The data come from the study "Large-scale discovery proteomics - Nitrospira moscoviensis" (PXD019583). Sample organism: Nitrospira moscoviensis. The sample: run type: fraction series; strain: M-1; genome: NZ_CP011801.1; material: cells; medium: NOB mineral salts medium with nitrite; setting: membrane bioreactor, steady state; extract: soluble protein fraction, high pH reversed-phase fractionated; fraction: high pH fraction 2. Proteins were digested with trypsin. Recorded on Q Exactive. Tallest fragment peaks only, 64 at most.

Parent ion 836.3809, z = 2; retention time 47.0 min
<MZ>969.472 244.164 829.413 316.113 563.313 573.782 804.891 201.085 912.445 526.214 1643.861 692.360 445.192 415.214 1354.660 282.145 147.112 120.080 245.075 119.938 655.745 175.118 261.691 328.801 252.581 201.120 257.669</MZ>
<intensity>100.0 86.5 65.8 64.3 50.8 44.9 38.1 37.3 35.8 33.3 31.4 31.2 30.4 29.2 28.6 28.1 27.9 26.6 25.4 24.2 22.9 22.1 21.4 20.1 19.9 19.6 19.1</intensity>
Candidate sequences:
1) (-17.03)-QVAEDIGM(+15.99)HESTISR, 90%
Precursor mass error: -5.8 ppm
Bond coverage: 6 of 14
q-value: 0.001
Protein's organism: Nitrospira moscoviensis
Observed mass: 1670.747 Da
Order taken from the database: Q1-A3, E4-D5, I6-M8, S11-S14
Ions assigned:
- y1, 175.118
- y5, 563.313
- y6, 692.360
- y7, 829.413
- y7++, 415.214
- y10++, 573.782
- b3, 282.145
- b5, 526.214
- y9-CH4SO, 969.472
- int. AED, 316.113